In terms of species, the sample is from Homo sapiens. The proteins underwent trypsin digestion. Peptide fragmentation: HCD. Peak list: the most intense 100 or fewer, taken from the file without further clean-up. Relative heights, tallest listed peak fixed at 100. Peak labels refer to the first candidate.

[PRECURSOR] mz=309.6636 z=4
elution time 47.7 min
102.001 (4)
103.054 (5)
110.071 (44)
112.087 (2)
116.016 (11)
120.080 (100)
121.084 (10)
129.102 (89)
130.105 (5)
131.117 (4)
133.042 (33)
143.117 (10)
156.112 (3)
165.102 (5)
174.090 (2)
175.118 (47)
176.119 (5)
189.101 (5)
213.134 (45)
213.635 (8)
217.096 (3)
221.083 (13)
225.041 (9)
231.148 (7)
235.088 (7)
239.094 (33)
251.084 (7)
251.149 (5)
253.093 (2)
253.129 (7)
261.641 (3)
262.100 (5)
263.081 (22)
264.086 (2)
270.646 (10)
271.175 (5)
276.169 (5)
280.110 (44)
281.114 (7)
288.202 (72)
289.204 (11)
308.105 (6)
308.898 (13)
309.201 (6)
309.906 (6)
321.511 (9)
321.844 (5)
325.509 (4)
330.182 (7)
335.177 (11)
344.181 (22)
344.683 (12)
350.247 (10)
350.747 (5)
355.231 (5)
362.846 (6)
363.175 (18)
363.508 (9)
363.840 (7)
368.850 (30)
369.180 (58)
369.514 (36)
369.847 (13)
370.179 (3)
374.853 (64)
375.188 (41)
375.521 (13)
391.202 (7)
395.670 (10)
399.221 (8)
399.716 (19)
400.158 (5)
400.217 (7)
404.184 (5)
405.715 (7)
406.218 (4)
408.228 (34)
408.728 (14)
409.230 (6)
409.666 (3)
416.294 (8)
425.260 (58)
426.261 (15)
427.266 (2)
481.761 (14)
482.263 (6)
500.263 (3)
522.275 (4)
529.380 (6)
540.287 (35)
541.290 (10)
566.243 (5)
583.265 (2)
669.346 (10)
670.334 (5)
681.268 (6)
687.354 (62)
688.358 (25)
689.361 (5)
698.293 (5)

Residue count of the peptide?
The peptide has 9 residues.

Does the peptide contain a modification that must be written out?
Yes, the peptide is modified: carbamidomethylation on C2.

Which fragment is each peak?
ion	m/z
imm. H	110.071
imm. R-NH3	112.087
imm. F	120.080
imm. F isotope	121.084
imm. C(cam)	133.042
y1	175.118
y1 isotope	176.119
y3 2+	213.134
y3 2+ isotope	213.635
internal HL	251.149
internal DH	253.093
y4-H2O 2+	261.641
y4 2+	270.646
y2-NH3	271.175
internal FK	276.169
internal C(cam)F-CO	280.110
internal C(cam)F-CO isotope	281.114
y2	288.202
y2 isotope	289.204
internal C(cam)F	308.105
y7 3+	321.511
y7 3+ isotope	321.844
y5-H2O 2+	335.177
y5 2+	344.181
y5 2+ isotope	344.683
y8 3+	374.853
y8 3+ isotope	375.188
y8 3+ 2nd isotope	375.521
y6-H2O 2+	399.221
y6-NH3 2+	399.716
internal FDH	400.158
y6-NH3 2+ isotope	400.217
y6 2+	408.228
y6 2+ isotope	408.728
y6 2+ 2nd isotope	409.230
y3	425.260
y3 isotope	426.261
y3 2nd isotope	427.266
y7 2+	481.761
y7 2+ isotope	482.263
y4-H2O	522.275
y4	540.287
y4 isotope	541.290
internal C(cam)FKF	583.265
y5-H2O	669.346
y5-NH3	670.334
y5	687.354
y5 isotope	688.358
y5 2nd isotope	689.361

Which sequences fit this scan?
{"IC(cam)FKFDHLR": "99%"}

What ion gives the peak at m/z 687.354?
m/z 687.354: y5, the last 5 residues (FDHLR), charge 1+.

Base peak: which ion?
The m/z 120.080 peak is imm. F, meaning the immonium ion of phenylalanine.

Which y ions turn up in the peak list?
y1, y2, y3, y4, y5, y6, y7 and y8.